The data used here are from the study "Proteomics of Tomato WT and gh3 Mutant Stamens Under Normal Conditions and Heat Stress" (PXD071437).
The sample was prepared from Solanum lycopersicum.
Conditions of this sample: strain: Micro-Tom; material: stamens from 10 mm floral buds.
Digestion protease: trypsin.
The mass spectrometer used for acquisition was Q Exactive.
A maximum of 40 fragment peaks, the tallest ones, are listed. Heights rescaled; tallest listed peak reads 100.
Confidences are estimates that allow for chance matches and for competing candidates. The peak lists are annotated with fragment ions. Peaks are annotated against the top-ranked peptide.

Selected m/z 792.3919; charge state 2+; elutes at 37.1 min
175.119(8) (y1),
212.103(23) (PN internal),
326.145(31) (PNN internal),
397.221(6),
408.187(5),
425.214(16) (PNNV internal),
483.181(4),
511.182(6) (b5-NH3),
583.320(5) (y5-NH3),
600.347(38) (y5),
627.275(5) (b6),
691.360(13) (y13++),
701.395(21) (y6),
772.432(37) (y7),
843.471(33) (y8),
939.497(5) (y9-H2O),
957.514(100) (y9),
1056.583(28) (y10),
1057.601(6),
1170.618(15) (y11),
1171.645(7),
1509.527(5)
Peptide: SDPNNVNAATPQSIR - high, 99%
Chemical formula: C64H106N22O25
Precursor mass error: -0.4 ppm
Cleavages seen: 9 of 14
From protein: ER membrane protein complex subunit 10 (A0A3Q7G0C5)
Position in protein: 47-61